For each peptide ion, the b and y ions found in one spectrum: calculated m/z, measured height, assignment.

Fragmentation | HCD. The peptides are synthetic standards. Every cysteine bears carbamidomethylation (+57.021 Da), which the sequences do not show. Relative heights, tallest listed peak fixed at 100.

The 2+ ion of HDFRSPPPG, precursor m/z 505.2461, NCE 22
173.092 <6%> y2
253.093 <36%> b2
270.145 <17%> y3
367.198 <19%> y4
370.677 <13%> b6^2
419.204 <100%> b7^2
467.730 <26%> b8^2
556.263 <7%> b4
643.295 <17%> b5
740.347 <12%> b6
757.399 <39%> y7
837.400 <7%> b7
872.426 <43%> y8

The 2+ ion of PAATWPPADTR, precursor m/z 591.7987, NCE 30
169.097 <40%> b2
175.119 <5%> y1
240.134 <24%> b3
276.167 <27%> y2
328.672 <6%> y6^2
341.182 <18%> b4
507.754 <3%> y9^2
527.261 <10%> b5
559.283 <10%> y5
656.336 <100%> y6
842.416 <23%> y7
943.463 <16%> y8
1014.500 <38%> y9
1085.537 <7%> y10

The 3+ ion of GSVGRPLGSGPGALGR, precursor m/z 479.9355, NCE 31
145.061 <11%> b2
175.119 <9%> y1
232.140 <8%> y2
285.672 <52%> y6^2
314.182 <9%> y7^2
345.224 <10%> y3
362.709 <4%> b8^2
416.262 <9%> y4
457.252 <5%> b5
473.283 <34%> y5
483.262 <5%> b11^2
569.328 <5%> y12^2
570.336 <28%> y6
597.839 <100%> y13^2
627.357 <9%> y7
632.344 <5%> b15^2
647.373 <49%> y14^2
714.389 <4%> y8
724.410 <11%> b8
771.411 <5%> y9
811.442 <8%> b9
868.464 <13%> b10

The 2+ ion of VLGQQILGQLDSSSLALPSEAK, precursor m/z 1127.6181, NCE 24
147.113 <1%> y1
213.160 <3%> b2
218.150 <4%> y2
347.193 <2%> y3
398.240 <5%> b4
434.225 <2%> y4
526.298 <11%> b5
531.277 <100%> y5
639.382 <20%> b6
644.361 <19%> y6
715.398 <12%> y7
752.466 <14%> b7
809.488 <3%> b8
828.483 <4%> y8
915.515 <5%> y9
929.002 <2%> y18^2
937.547 <8%> b9
993.031 <1%> y19^2
1002.547 <3%> y10
1021.542 <3%> y20^2
1050.631 <7%> b10
1078.084 <1%> y21^2
1089.579 <6%> y11
1165.658 <3%> b11
1204.606 <12%> y12
1252.690 <1%> b12
1317.690 <12%> y13
1339.722 <1%> b13
1445.748 <5%> y14
1502.770 <27%> y15
1539.838 <2%> b15
1610.875 <6%> b16
1615.854 <18%> y16
1723.959 <11%> b17
1728.938 <4%> y17
1856.996 <1%> y18